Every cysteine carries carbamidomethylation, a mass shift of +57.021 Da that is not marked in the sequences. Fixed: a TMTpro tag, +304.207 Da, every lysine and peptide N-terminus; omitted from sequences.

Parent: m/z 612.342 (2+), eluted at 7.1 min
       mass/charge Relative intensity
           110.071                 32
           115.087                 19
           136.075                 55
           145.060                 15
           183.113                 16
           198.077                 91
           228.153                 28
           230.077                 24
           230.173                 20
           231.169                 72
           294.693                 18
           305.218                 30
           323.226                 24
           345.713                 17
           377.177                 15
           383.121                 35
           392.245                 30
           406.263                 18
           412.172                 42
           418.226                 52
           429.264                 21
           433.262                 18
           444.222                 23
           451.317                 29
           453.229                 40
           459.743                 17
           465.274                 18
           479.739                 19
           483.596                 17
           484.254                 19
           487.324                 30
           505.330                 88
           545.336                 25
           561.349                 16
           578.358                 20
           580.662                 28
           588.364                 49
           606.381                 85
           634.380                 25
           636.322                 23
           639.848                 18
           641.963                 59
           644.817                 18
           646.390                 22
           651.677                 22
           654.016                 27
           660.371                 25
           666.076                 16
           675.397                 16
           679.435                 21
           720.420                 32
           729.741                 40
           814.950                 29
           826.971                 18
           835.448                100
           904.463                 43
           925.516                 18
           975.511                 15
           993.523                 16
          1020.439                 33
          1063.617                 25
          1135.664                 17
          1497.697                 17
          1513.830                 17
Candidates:
#1 SITNDSAVL [almost certain]
Modifications: only the fixed ones
Backbone bonds with an ion: 6 of 8
Protein: Hepatocyte growth factor-regulated tyrosine kinase substrate (HGS, O14964)
Protein positions: 432-440
Specificity: one end was not made by the enzyme
Order not fixed by the main ion series: S6-A7, V8-L9
Fragment assignments: {"231.169": "y2", "392.245": "b1", "487.324": "b2-18", "505.330": "b2", "588.364": "b3-18", "606.381": "b3", "720.420": "b4", "835.448": "b5", "904.463": "b6-18", "975.511": "b7-18", "993.523": "b7"}

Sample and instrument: The biological source of the sample is Homo sapiens. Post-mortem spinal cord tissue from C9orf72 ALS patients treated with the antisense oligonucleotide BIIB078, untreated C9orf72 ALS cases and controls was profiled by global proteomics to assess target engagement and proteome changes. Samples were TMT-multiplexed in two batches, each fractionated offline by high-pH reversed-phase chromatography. Protein digestion was performed with trypsin. Peptides were fragmented with HCD and the spectra were recorded on Orbitrap Astral.